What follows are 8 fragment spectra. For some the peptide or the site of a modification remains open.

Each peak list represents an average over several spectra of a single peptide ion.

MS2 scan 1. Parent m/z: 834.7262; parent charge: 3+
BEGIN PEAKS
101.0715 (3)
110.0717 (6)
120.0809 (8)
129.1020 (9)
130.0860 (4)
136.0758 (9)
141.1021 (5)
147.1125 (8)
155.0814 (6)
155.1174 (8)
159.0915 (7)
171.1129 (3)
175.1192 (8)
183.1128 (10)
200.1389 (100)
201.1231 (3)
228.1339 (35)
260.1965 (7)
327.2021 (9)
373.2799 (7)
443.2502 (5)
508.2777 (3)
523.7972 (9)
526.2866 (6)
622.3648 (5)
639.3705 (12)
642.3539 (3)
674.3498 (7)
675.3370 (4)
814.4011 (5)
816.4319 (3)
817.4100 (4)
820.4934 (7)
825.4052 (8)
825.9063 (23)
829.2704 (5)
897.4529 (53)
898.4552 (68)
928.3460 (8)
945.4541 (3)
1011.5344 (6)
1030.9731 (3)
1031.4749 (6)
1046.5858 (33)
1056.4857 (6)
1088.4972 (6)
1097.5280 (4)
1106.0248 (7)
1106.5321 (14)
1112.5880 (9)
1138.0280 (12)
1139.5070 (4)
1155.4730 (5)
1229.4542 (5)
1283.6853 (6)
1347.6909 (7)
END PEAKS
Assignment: NIVDGN[+0.9840]HQM[+15.9949]EPGM[+15.9949]PESFNVLLK
Probability correct: 90%
Calculated mass: 2501.1567 Da | Bond coverage: 9 of 21 | Protein match: DNA-directed RNA polymerase subunit beta (rpoB, P0A8V2)
What each peak is:
101.07 Q immonium
110.07 H immonium
120.08 F immonium
129.10 y1-H2O
130.09 y1-NH3
147.11 y1
155.08 internal-PG
200.14 a2
228.13 b2
260.20 y2
327.20 b3
373.28 y3
523.80 y9 2+
642.35 y12-CH4SO 2+
674.35 y12 2+
820.49 y7
1030.97 y18 2+
1031.47 y18 2+ iso1
1046.59 y9
1106.02 y20-CH4SO 2+
1106.53 y20-CH4SO 2+ iso1
1138.03 y20 2+
1155.47 b10
1283.69 y12-CH4SO
1347.69 y12

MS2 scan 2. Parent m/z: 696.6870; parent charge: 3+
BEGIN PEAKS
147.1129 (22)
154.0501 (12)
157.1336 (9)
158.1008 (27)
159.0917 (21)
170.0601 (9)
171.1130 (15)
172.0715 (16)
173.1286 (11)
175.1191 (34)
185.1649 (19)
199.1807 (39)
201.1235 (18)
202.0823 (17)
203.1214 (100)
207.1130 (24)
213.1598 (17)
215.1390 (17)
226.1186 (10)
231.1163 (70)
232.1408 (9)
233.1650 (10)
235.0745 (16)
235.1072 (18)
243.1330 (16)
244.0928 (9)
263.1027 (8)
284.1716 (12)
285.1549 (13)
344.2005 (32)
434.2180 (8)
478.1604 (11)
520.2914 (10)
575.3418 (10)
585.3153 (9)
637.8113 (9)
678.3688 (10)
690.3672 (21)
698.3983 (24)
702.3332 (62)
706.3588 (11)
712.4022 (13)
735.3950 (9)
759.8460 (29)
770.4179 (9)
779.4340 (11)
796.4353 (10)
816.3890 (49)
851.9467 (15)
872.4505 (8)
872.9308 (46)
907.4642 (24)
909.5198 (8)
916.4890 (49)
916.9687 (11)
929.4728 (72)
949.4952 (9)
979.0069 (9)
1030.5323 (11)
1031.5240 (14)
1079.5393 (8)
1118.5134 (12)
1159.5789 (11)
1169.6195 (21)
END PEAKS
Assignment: MVLLIDERPEEVTEMQR
Probability correct: 99%
Calculated mass: 2087.0391 Da | Bond coverage: 10 of 16 | Protein match: Transcription termination factor Rho (rho, P0AG30)
What each peak is:
173.13 internal-VT-CO
175.12 y1
185.16 internal-VL-CO
201.12 internal-VT
203.12 a2
213.16 internal-VL
231.12 b2
344.20 b3
434.22 y3
637.81 y10 2+
702.33 y11 2+
759.85 y12 2+
796.44 b7-H2O
816.39 y13 2+
872.93 y14 2+
929.47 y15 2+
979.01 y16 2+
1118.51 y9

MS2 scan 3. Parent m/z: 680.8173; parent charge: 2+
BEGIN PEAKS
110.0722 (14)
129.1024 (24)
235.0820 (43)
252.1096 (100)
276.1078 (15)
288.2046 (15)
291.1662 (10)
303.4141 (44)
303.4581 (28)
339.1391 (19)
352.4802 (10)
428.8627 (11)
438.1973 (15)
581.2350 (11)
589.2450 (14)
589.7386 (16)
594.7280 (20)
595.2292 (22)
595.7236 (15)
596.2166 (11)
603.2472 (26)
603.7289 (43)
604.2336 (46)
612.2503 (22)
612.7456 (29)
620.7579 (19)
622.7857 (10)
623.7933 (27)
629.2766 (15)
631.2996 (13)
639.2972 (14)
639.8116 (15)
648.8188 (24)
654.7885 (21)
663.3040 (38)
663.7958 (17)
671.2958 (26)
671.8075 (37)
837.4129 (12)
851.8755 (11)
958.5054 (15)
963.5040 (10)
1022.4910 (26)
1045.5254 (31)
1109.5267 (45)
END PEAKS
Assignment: NHSGGAGTGAIM[+15.9949]GSK
Probability correct: 99%
Calculated mass: 1359.6201 Da | Bond coverage: 7 of 14 | Protein match: Uncharacterized oxidoreductase YdhV (ydhV, P76192)
What each peak is:
110.07 H immonium
129.10 y1-H2O
235.08 b2-NH3
252.11 b2
291.17 y3
339.14 b3
438.20 y4
581.24 b7
623.79 y14 2+
648.82 precursor-CH4SO 2+
671.81 precursor-H2O 2+
837.41 y9
958.51 y12-CH4SO
1022.49 y12
1045.53 y13-CH4SO
1109.53 y13

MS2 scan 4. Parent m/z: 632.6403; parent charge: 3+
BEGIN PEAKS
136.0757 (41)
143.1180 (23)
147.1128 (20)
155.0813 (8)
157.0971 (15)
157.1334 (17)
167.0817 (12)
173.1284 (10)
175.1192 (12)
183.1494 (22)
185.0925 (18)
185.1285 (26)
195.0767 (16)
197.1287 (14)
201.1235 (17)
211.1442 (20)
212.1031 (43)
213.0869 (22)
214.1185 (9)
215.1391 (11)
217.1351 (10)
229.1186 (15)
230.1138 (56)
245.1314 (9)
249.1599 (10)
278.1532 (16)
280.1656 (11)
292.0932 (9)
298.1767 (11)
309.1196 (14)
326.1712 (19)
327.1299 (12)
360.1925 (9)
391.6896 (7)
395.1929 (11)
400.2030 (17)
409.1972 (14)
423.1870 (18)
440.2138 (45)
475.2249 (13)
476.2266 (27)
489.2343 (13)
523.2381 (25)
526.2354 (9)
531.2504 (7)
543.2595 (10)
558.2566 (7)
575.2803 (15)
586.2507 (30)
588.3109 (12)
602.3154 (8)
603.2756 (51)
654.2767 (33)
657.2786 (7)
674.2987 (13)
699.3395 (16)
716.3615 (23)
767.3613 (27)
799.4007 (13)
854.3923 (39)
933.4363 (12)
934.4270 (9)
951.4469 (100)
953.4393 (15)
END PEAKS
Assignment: NPDLYLTQPSLMNMMK
Probability correct: 99%
Calculated mass: 1894.8991 Da | Bond coverage: 13 of 15 | Protein match: Phosphoethanolamine transferase EptC (eptC, P0CB39)
What each peak is:
136.08 Y immonium
147.11 y1
157.10 internal-PS-CO
167.08 internal-PS-H2O
173.13 internal-SL-CO
185.09 internal-PS
195.08 b2-NH3
197.13 internal-LT-H2O
201.12 internal-SL
212.10 b2
213.09 internal-PD
215.14 internal-LT
217.14 internal-LM-CO
229.12 internal-DL
230.11 internal-TQ
245.13 internal-LM
278.15 y2
280.17 internal-PSL-H2O
298.18 internal-PSL
309.12 b3-H2O
326.17 internal-PDL
327.13 b3
409.20 y3
423.19 b4-NH3
440.21 b4
476.23 y8 2+
489.23 internal-PDLY
523.24 y4
531.25 y9-H2O 2+
543.26 internal-PSLMN
575.28 a5
586.25 b5-NH3
602.32 internal-PDLYL
603.28 b5
654.28 y5
674.30 internal-PSLMNM
699.34 b6-NH3
716.36 b6
767.36 y6
799.40 b7-H2O
854.39 y7
933.44 y8-H2O
934.43 y8-NH3
951.45 y8

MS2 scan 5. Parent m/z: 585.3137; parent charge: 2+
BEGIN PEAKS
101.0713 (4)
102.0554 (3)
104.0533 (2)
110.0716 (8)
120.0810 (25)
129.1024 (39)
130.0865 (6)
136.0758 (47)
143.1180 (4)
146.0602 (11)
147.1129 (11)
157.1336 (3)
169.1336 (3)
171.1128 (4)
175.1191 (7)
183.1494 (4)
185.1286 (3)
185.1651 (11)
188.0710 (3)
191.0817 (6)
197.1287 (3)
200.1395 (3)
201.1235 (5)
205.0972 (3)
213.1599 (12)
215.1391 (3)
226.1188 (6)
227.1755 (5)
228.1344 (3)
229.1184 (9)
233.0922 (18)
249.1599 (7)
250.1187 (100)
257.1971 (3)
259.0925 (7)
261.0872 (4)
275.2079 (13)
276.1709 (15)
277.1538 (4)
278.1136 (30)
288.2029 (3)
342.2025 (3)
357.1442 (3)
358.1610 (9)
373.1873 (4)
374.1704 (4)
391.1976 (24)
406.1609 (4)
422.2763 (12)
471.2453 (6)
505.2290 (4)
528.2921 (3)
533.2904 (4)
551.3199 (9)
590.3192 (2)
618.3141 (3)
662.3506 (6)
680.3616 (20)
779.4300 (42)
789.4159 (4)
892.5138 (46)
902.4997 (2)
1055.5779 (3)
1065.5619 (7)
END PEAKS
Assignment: NYLVEEFKK
Probability correct: 99%
Calculated mass: 1168.6128 Da | Bond coverage: 8 of 8 | Protein match: Chaperone protein DnaK (dnaK, P0A6Y8)
What each peak is:
102.06 E immonium
120.08 F immonium
129.10 y1-H2O
130.09 y1-NH3
136.08 Y immonium
147.11 y1
185.17 internal-LV-CO
201.12 internal-VE-CO
213.16 internal-LV
229.12 internal-VE
249.16 internal-YL-CO
250.12 a2
257.20 y2-H2O
259.09 internal-EE
261.09 b2-NH3
275.21 y2
276.17 internal-FK
277.15 internal-YL
278.11 b2
342.20 internal-LVE
358.16 internal-VEE
373.19 b3-H2O
374.17 b3-NH3
391.20 b3
406.16 internal-EEF
422.28 y3
471.25 internal-LVEE
505.23 internal-VEEF
528.29 y8 2+
551.32 y4
662.35 y5-H2O
680.36 y5
779.43 y6
892.51 y7
1055.58 y8

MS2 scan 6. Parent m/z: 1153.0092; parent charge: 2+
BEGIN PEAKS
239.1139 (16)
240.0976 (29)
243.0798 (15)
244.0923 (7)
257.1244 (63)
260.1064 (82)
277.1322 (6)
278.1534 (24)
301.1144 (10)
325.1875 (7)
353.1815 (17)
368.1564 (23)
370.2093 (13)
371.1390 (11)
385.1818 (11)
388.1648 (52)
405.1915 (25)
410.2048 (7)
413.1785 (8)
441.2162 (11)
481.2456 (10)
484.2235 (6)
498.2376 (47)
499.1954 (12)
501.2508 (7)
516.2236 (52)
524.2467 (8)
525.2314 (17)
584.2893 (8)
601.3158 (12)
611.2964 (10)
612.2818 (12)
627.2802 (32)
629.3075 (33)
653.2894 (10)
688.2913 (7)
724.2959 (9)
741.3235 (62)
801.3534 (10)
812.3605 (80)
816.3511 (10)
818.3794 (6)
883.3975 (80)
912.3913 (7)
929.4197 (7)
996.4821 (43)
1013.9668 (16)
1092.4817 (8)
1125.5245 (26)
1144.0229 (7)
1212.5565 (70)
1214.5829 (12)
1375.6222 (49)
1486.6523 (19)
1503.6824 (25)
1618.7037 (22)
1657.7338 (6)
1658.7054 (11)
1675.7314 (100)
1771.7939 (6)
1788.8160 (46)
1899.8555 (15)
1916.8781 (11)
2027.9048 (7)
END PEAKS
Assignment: MQQQ[+0.9840]LGDQYSELAANEGYMK
Probability correct: 65%
Other contenders: MQQQLGDQ[+0.9840]YSELAANEGYMK 25%
Same sequence; the site is what is uncertain.
Protein match: Periplasmic chaperone PpiD (ppiD, P0ADY1)
What each peak is for the leading candidate:
243.08 b2-NH3
244.09 internal-DQ
257.12 internal-QQ
260.11 b2
278.15 y2
301.11 internal-GDQ
370.21 internal-LAAN
371.14 b3-NH3
388.16 b3
441.22 y3
498.24 y4
499.20 b4-H2O
612.28 b5-H2O
627.28 y5
724.30 y6-NH3
741.32 y6
812.36 y7
883.40 y8
912.39 b8-H2O
996.48 y9
1125.52 y10
1212.56 y11
1375.62 y12
1486.65 y13-NH3
1503.68 y13
1618.70 y14
1658.71 y15-NH3
1675.73 y15
1771.79 y16-NH3
1788.82 y16
1899.86 y17-H2O

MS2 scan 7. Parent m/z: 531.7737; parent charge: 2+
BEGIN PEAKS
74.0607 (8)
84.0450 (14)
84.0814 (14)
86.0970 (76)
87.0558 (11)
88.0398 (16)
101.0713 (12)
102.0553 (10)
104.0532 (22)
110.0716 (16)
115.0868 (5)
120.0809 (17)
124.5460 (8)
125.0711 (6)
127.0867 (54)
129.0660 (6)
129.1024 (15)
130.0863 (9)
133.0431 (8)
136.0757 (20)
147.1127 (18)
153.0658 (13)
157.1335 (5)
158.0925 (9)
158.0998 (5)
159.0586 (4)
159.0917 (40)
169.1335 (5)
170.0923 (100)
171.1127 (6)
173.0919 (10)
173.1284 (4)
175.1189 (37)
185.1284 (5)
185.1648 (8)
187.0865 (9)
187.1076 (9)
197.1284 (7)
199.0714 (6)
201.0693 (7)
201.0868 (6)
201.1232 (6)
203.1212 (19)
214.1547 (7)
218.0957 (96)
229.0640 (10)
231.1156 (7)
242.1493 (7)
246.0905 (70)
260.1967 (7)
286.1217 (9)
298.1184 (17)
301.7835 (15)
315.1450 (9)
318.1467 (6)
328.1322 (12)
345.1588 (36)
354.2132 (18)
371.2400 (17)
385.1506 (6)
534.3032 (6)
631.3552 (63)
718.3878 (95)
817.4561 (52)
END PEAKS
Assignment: NMVSPYPVR
Probability correct: 99%
Calculated mass: 1061.5328 Da | Bond coverage: 6 of 8 | Protein match: Epimerase family protein YfcH (yfcH, P77775)
What each peak is:
87.06 a1
104.05 M immonium
136.08 Y immonium
158.09 y1-NH3
169.13 internal-PV-CO
175.12 y1
187.11 internal-VS
197.13 internal-PV
203.12 internal-MV-CO
218.10 a2
229.06 b2-NH3
231.12 internal-MV
246.09 b2
318.15 internal-MVS
328.13 b3-NH3
345.16 b3
354.21 y3-NH3
371.24 y3
534.30 y4
631.36 y5
718.39 y6
817.46 y7

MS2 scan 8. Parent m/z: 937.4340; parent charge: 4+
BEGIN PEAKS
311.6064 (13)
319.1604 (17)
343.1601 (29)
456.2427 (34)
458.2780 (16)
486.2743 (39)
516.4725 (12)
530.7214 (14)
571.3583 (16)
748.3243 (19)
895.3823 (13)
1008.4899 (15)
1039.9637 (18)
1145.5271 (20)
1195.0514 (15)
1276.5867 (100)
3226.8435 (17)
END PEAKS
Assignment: NLDLIC[+57.0215]ANDVSQPTQGFNSDNNALHLFWQDGDK
Probability correct: 60%
Other contenders: another sequence or form 40%
What each peak is:
319.16 y3
343.16 b3
456.24 b4
748.32 y6
895.38 y7
1008.49 y8
1145.53 y9

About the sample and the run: Sample organism: Escherichia coli. Fragmentation = HCD.